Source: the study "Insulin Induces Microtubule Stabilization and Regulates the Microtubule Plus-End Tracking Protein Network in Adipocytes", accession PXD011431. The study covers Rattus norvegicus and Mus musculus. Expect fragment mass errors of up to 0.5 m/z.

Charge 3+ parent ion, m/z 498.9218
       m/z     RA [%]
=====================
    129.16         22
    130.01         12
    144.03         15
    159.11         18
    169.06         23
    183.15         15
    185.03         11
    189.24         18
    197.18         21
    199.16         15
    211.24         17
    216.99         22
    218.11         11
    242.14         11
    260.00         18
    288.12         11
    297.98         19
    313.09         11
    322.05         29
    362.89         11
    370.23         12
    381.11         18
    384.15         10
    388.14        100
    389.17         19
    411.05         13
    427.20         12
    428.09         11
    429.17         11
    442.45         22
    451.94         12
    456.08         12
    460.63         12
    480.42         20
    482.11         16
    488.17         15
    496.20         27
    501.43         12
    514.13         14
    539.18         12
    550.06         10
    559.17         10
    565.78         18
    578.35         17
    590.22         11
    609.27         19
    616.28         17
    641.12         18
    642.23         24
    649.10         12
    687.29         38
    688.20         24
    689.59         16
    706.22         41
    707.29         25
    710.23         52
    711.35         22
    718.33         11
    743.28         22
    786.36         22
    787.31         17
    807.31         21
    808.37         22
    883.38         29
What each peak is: 578.35 (y5) | 649.10 (y6 +A) | 706.22 (y7 +G) | 807.31 (y8 +T) | 460.63 (y9^2+ +L) | 216.99 (b2 +DT) | 288.12 (a3 or b6^2+) | 590.22 (y12^2+ or b12^2+)
Plausible peptides: {"DTVTTGLTGAM[Oxidation]NVAK": 0.99}
Mods: oxidation on M11 | Elemental formula: C61H107N17O24S | Explained intensity: 12%